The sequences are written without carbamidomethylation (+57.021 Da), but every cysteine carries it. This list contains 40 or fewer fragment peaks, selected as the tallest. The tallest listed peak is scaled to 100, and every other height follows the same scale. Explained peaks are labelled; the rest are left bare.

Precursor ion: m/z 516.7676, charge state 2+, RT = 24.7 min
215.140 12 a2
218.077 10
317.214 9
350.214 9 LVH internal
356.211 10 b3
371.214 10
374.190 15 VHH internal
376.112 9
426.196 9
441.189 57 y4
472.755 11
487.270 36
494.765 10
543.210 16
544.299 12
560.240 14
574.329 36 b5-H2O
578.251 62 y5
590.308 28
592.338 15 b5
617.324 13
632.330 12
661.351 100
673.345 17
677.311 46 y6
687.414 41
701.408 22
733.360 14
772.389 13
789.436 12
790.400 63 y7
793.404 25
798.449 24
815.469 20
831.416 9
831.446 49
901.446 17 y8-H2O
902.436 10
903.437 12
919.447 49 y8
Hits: {"LELVHHGPM": "near certain, 99%"}
PTMs: none | Molecular formula: C46H73N13O12S | Theoretical neutral mass: 1031.5222 Da | Precursor error: -1.5 ppm | Matched intensity: 41% | Backbone bonds with an ion: 5 of 8 | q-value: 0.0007 | Source protein: Dipeptidyl peptidase 1 (CTSC, P53634) | Protein positions: 362-370 | Organism: Homo sapiens | Observed mass: 1031.521 Da | Cleavage: one end was not made by the enzyme

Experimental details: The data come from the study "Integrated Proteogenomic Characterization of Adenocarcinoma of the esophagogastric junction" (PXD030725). Source organism: Homo sapiens. Sample conditions: material: esophagogastric junction tissue. Protein digestion was performed with trypsin. The instrument used was autoflex.